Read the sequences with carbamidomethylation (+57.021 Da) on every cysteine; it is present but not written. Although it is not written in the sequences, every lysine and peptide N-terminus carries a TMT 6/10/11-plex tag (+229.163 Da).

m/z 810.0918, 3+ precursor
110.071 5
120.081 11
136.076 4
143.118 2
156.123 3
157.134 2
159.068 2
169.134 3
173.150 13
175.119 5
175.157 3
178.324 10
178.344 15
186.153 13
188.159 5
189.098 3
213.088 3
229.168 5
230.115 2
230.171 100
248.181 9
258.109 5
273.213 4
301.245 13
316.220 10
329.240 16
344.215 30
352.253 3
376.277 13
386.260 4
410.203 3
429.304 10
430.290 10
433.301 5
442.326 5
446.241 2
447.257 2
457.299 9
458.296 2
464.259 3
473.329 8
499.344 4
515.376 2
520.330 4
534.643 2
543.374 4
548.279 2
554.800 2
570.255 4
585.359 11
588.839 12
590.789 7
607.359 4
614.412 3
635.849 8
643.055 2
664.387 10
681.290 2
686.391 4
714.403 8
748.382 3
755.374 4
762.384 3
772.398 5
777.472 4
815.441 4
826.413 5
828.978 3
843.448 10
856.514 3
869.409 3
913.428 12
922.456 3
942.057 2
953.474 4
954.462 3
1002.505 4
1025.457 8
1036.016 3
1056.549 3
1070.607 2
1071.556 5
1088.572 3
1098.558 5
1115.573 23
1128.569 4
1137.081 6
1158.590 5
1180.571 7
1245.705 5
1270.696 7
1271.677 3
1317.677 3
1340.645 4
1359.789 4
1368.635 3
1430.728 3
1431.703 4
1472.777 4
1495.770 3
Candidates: {"NLQEEISDLTEQLGSSGK with a sodium ion in place of a proton (+21.982 Da); the site is not settled": "high"}
Source protein: Myosin-7 (MYH7, P12883)
Location: 1504-1521
Species: Homo sapiens
Peak assignments: 230.171 intact tag; 316.220 a1; 344.215 b1; 376.277 y1; 429.304 a2; 433.301 y2; 457.299 b2; 520.330 y3; 585.359 b3; 607.359 y4; 635.849 y10 2+; 664.387 y5; 714.403 b4; 777.472 y6; 826.413 b5-NH3; 843.448 b5; 922.456 y15 2+; 1056.549 y8; 1158.590 b8; 1270.696 y10; 1271.677 b9

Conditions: This sample is of Homo sapiens origin. The study screens proteins in lower extremity arteries from patients with type 2 diabetes and from non-diabetic controls to find therapeutic targets for diabetic vascular complications. Three diabetic and three control artery samples, obtained at amputation, were labelled with a 6-plex TMT and measured together in repeated injections. Sample conditions: material: lower extremity artery. The digesting enzyme was trypsin. Fragmentation: HCD; instrument: TripleTOF 5600.